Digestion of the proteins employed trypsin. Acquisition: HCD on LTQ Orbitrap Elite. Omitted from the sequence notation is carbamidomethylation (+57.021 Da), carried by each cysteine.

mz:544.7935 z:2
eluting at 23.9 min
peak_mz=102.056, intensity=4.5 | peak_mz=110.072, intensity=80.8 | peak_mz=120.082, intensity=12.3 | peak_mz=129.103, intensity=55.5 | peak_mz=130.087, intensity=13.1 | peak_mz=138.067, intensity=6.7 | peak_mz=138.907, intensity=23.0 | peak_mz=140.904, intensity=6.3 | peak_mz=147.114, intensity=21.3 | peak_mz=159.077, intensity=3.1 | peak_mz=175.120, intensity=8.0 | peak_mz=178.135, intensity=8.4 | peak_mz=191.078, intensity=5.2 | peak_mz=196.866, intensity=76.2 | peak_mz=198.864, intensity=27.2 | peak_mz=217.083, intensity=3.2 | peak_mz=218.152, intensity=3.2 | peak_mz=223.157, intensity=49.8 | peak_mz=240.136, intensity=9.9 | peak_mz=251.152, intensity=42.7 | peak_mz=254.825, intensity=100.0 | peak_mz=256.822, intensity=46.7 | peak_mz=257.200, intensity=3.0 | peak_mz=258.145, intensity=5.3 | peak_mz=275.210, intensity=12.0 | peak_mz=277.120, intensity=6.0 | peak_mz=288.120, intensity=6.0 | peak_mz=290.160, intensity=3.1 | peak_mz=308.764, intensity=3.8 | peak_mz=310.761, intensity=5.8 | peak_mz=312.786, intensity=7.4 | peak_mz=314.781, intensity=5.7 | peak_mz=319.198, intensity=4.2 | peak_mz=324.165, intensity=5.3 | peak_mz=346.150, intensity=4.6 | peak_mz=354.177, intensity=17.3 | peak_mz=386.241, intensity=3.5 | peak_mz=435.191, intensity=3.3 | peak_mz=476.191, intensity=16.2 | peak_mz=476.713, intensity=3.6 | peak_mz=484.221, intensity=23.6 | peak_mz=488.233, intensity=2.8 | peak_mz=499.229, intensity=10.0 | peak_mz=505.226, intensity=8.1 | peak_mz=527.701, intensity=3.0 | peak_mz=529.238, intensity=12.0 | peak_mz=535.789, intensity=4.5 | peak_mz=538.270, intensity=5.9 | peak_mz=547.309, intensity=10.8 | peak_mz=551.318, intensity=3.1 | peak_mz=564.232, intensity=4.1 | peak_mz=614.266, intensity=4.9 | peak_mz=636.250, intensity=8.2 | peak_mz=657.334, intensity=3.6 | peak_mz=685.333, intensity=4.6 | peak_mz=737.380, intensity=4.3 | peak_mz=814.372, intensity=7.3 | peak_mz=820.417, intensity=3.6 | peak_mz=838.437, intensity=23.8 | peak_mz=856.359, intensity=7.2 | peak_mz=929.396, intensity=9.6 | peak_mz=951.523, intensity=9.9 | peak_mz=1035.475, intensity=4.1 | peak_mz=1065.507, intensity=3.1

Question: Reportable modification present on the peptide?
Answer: No, there is none to report.

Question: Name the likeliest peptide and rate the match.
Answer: HLTGEFEKK
Conf.: high, 99%

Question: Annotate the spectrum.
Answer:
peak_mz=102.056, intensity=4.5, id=Imm-E | peak_mz=110.072, intensity=80.8, id=Imm-H | peak_mz=120.082, intensity=12.3, id=Imm-F | peak_mz=129.103, intensity=55.5, id=y1-H2O | peak_mz=130.087, intensity=13.1, id=y1-NH3 | peak_mz=138.067, intensity=6.7, id=? | peak_mz=138.907, intensity=23.0, id=? | peak_mz=140.904, intensity=6.3, id=? | peak_mz=147.114, intensity=21.3, id=y1 | peak_mz=159.077, intensity=3.1, id=? | peak_mz=175.120, intensity=8.0, id=? | peak_mz=178.135, intensity=8.4, id=? | peak_mz=191.078, intensity=5.2, id=? | peak_mz=196.866, intensity=76.2, id=? | peak_mz=198.864, intensity=27.2, id=? | peak_mz=217.083, intensity=3.2, id=? | peak_mz=218.152, intensity=3.2, id=? | peak_mz=223.157, intensity=49.8, id=a2 | peak_mz=240.136, intensity=9.9, id=? | peak_mz=251.152, intensity=42.7, id=b2 | peak_mz=254.825, intensity=100.0, id=? | peak_mz=256.822, intensity=46.7, id=? | peak_mz=257.200, intensity=3.0, id=y2-H2O | peak_mz=258.145, intensity=5.3, id=? | peak_mz=275.210, intensity=12.0, id=y2 | peak_mz=277.120, intensity=6.0, id=? | peak_mz=288.120, intensity=6.0, id=internal-TGE | peak_mz=290.160, intensity=3.1, id=? | peak_mz=308.764, intensity=3.8, id=? | peak_mz=310.761, intensity=5.8, id=? | peak_mz=312.786, intensity=7.4, id=? | peak_mz=314.781, intensity=5.7, id=? | peak_mz=319.198, intensity=4.2, id=? | peak_mz=324.165, intensity=5.3, id=? | peak_mz=346.150, intensity=4.6, id=? | peak_mz=354.177, intensity=17.3, id=? | peak_mz=386.241, intensity=3.5, id=y3-H2O | peak_mz=435.191, intensity=3.3, id=internal-TGEF | peak_mz=476.191, intensity=16.2, id=? | peak_mz=476.713, intensity=3.6, id=? | peak_mz=484.221, intensity=23.6, id=? | peak_mz=488.233, intensity=2.8, id=? | peak_mz=499.229, intensity=10.0, id=? | peak_mz=505.226, intensity=8.1, id=? | peak_mz=527.701, intensity=3.0, id=? | peak_mz=529.238, intensity=12.0, id=? | peak_mz=535.789, intensity=4.5, id=precursor-H2O 2+ | peak_mz=538.270, intensity=5.9, id=b5 | peak_mz=547.309, intensity=10.8, id=? | peak_mz=551.318, intensity=3.1, id=y4 | peak_mz=564.232, intensity=4.1, id=? | peak_mz=614.266, intensity=4.9, id=? | peak_mz=636.250, intensity=8.2, id=? | peak_mz=657.334, intensity=3.6, id=? | peak_mz=685.333, intensity=4.6, id=b6 | peak_mz=737.380, intensity=4.3, id=y6 | peak_mz=814.372, intensity=7.3, id=b7 | peak_mz=820.417, intensity=3.6, id=y7-H2O | peak_mz=838.437, intensity=23.8, id=y7 | peak_mz=856.359, intensity=7.2, id=? | peak_mz=929.396, intensity=9.6, id=? | peak_mz=951.523, intensity=9.9, id=y8 | peak_mz=1035.475, intensity=4.1, id=? | peak_mz=1065.507, intensity=3.1, id=?

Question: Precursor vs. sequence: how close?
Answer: From the calculated m/z, 544.7904, an error of +5.7 ppm follows.

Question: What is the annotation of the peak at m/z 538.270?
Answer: Ion: b5. m/z: 538.270. Corresponds to the first 5 residues (HLTGE), charge 1+.

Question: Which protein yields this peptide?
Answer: GTP-binding nuclear protein (GSP1, Q59P43), residues 27 to 35.

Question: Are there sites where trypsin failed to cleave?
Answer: No cut occurred after K8, so the count is 1.